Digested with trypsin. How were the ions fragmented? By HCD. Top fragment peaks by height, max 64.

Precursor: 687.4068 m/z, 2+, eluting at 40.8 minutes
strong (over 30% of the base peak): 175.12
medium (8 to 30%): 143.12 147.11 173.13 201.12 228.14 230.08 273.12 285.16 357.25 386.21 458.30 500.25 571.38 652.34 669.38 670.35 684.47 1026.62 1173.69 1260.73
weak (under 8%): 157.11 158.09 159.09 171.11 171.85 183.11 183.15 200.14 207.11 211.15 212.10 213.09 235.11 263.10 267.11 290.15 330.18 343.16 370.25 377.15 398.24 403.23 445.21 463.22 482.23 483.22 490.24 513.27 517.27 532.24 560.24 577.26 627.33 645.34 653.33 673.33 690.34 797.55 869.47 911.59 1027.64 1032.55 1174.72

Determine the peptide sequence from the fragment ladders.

Since the precursor at m/z 687.4068 has charge 2+, its neutral mass is 1372.799 Da.

y series, read from the C-terminus, starting from water plus a proton (19.018):
y1 147.11: +128.09 = K
y3 357.25: +210.14 = a gap, perhaps L/I + P
y4 458.30: +101.05 = T
y5 571.38: +113.08 = L/I
y6 684.47: +113.09 = L/I
y7 797.55: +113.08 = L/I
y8 911.59: +114.04 = N
y9 1026.62: +115.03 = D
y10 1173.69: +147.07 = F
y11 1260.73: +87.04 = S
Remainder from the last y ion to MH+: 113.08 = L/I

With a proton (1.007) as the starting point, the b ladder from the N-terminus reads:
b2 201.12: +200.11 = a gap, perhaps L/I + S, or T + V
b4 463.22: +262.10 = a gap, perhaps D + F, or M + M
b5 577.26: +114.04 = N
b6 690.34: +113.08 = L/I

Reading, N- to C-terminus: LSFDNLLLT[210.14 Da]K (unresolved stretches are given as masses). L is written for L/I.

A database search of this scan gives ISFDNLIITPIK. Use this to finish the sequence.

PI accounts for the 210.14 gap (calc. 210.137).
The whole peptide comes to 1372.797 Da, against 1372.799 measured.

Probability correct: 99%
Fragment annotation:
y1	147.11
a2	173.13
b2-H2O	183.11
b2	201.12
b3-H2O	330.18
int. DNL	343.16
y3	357.25
int. FDN	377.15
b4-H2O	445.21
y4	458.30
b4	463.22
y5	571.38
b5	577.26
y6	684.47
b6	690.34
y7	797.55
y8	911.59
y9	1026.62
y10	1173.69
y11	1260.73